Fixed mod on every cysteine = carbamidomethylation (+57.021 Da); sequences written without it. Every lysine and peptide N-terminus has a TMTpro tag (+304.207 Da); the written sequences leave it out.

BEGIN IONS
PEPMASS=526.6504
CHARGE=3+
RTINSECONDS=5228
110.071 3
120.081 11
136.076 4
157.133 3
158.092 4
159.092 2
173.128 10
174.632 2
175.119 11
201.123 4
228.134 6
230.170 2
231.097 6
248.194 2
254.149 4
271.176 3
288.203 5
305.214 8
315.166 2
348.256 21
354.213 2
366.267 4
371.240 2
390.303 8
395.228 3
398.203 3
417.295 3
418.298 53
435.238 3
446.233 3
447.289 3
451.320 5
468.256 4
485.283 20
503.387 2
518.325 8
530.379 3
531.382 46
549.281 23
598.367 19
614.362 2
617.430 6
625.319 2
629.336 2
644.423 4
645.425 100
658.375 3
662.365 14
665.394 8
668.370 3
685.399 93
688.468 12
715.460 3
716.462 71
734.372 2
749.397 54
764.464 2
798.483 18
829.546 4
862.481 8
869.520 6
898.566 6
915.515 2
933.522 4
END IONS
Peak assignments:
* 175.12 = y1
* 288.20 = y2
* 435.24 = y3
* 549.28 = y4
* 662.37 = y5
* 749.40 = y6
* 862.48 = y7
* 933.52 = y8
* 418.30 = b1
* 531.38 = b2
* 645.43 = b3
* 716.46 = b4
* 829.55 = b5
* 158.09 = y1-NH3
* 271.18 = y2-NH3
* 371.24 = y3-CH4SO
* 485.28 = y4-CH4SO
* 598.37 = y5-CH4SO
* 685.40 = y6-CH4SO
* 798.48 = y7-CH4SO
* 869.52 = y8-CH4SO
* 915.52 = y8-H2O
* 898.57 = b6-H2O
* 390.30 = a1
* 503.39 = a2
* 617.43 = a3
* 688.47 = a4
* 173.13 = internal LS-CO
* 201.12 = internal LS
* 228.13 = internal LN
* 315.17 = internal SLN
* 305.21 = tag ion
Sequence: LLNALSLNM(ox)IR, 99%
Mods: oxidation on M9; Elemental formula: C63[13C]7H125N17[15N]2O19S; Calculated monoisotopic mass: 1576.9295 Da; Cleavages seen: 10 of 10; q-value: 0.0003; Source protein: 3-hydroxyisobutyryl-CoA hydrolase, mitochondrial (Hibch, Q5XIE6); Position in protein: 55-65

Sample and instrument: Derived from Rattus norvegicus. Recorded for this sample: material: hippocampus; time: aged (70 weeks old at start); tmt mix: ethanol gavage and water gavage rats; fraction: 2. The protease used was trypsin. Run on Q Exactive HF.